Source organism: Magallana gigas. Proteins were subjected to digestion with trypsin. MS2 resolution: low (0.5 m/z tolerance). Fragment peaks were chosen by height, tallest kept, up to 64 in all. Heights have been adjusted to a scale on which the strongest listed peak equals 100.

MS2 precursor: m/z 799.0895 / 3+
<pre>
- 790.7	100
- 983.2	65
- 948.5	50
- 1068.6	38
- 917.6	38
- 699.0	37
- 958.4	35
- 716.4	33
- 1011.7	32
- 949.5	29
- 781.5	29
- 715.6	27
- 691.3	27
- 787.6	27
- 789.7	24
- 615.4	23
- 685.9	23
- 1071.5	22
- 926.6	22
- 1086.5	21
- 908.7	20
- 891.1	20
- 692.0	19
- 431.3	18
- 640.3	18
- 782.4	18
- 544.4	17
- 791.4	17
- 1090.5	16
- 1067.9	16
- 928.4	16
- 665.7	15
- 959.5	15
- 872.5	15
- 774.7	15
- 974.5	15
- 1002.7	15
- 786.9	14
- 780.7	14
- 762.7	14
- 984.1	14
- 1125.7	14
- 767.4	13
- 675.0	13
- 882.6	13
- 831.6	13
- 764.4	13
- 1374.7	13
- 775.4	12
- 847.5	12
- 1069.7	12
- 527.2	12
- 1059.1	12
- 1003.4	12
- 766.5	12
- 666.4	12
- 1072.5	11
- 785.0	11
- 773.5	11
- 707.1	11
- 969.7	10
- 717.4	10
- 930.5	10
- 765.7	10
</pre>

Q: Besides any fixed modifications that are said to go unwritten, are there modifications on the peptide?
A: Modifications to report: none.

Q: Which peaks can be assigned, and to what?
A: y4+ 431.3; y5+ 544.4; y6+ 615.4; y7+ 716.4; y8+ 847.5; y9+ 948.5; y14++ 762.7; b9+ 872.5; b13++ 675.0; b17++ 891.1; b18++ 926.6; b19++ 983.2; b20++ 1011.7; y9-H2O+ 930.5; b16-H2O++ 831.6; b18-H2O++ 917.6; b20-H2O++ 1002.7; y18++ or b10+ 969.7; y7+ 13C 717.4; y9+ 13C 949.5

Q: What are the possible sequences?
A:
  SAVSLQTGKPYESVTMTALGINK: very strong